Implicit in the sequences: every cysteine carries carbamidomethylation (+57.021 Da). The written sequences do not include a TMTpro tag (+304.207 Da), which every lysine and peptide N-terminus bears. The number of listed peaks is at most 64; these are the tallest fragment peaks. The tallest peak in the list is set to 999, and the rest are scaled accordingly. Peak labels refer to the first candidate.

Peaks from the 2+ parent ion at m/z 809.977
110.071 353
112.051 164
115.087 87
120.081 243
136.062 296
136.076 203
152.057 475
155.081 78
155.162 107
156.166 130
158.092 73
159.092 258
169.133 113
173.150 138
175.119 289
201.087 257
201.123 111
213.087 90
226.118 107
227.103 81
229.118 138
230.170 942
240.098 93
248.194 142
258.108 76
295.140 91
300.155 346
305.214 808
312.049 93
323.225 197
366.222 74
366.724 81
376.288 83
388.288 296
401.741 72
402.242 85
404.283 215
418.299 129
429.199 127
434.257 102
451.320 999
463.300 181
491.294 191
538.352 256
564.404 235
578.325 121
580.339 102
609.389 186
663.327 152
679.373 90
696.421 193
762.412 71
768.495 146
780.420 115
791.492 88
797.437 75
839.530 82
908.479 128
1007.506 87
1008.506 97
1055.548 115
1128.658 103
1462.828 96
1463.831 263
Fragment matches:
451.320 → y1+ +K
564.404 → y2+ +L
768.495 → y4+ +GF
839.530 → y5+ +A
1128.658 → y8+ +STT
491.294 → b1+ +W
578.325 → b2+ +S
679.373 → b3+ +T
780.420 → b4+ +T
908.479 → b6+ +AG
1055.548 → b7+ +F
762.412 → b4-H2O+
463.300 → a1+
120.081 → Imm-F
159.092 → Imm-W
305.214 → cleaved tag
Candidates, best first:
1) WSTTAGFLK (firm, 99%)
Elemental formula: C64[13C]14H121N13[15N]4O19
Bond coverage: 8 of 8
Protein: Partitioning defective 3 homolog (PARD3, Q8TEW0)
Precursor neutral mass: 1617.939 Da

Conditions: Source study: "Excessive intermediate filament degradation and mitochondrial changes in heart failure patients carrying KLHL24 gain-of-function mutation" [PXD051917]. The biological source of the sample is Homo sapiens. The enzyme used for digestion was trypsin. Fragmentation was carried out by HCD, with Orbitrap Exploris 480 as the instrument.